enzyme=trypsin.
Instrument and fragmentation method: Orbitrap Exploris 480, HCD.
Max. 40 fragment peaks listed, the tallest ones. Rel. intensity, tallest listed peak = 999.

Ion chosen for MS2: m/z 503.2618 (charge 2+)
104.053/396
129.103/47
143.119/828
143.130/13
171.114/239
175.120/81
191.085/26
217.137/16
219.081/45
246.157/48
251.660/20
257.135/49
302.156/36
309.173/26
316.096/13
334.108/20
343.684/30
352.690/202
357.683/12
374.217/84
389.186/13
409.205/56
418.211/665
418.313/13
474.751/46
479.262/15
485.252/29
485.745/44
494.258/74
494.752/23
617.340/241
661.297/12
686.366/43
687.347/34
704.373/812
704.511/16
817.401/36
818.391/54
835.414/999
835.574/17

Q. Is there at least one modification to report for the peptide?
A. No.

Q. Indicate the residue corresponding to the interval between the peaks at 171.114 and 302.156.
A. The separation is 131.042, consistent with methionine (M) at residue mass 131.040.

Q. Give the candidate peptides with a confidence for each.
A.
1. GIMSDKQAR (high)

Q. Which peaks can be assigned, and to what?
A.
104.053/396 [immonium M]
129.103/47 [n/a]
143.119/828 [a2]
143.130/13 [n/a]
171.114/239 [b2]
175.120/81 [y1]
191.085/26 [internal-MS-CO]
217.137/16 [n/a]
219.081/45 [internal-MS]
246.157/48 [y2]
251.660/20 [y4^2]
257.135/49 [n/a]
302.156/36 [b3]
309.173/26 [y5^2]
316.096/13 [internal-MSD-H2O]
334.108/20 [internal-MSD]
343.684/30 [y6-H2O^2]
352.690/202 [y6^2]
357.683/12 [n/a]
374.217/84 [y3]
389.186/13 [b4]
409.205/56 [y7-H2O^2]
418.211/665 [y7^2]
418.313/13 [n/a]
474.751/46 [y8^2]
479.262/15 [n/a]
485.252/29 [n/a]
485.745/44 [n/a]
494.258/74 [parent-H2O^2]
494.752/23 [parent-NH3^2]
617.340/241 [y5]
661.297/12 [n/a]
686.366/43 [y6-H2O]
687.347/34 [y6-NH3]
704.373/812 [y6]
704.511/16 [n/a]
817.401/36 [y7-H2O]
818.391/54 [y7-NH3]
835.414/999 [y7]
835.574/17 [n/a]

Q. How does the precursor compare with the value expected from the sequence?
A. Against the calculated m/z of 503.2609, the error is +1.7 ppm.

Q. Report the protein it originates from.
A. Small ribosomal subunit protein uS8 (rpsH, A0A8S0Y202), residues 111 to 119.

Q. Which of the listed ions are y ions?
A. y1, y2, y3, y4, y5, y6, y7 and y8.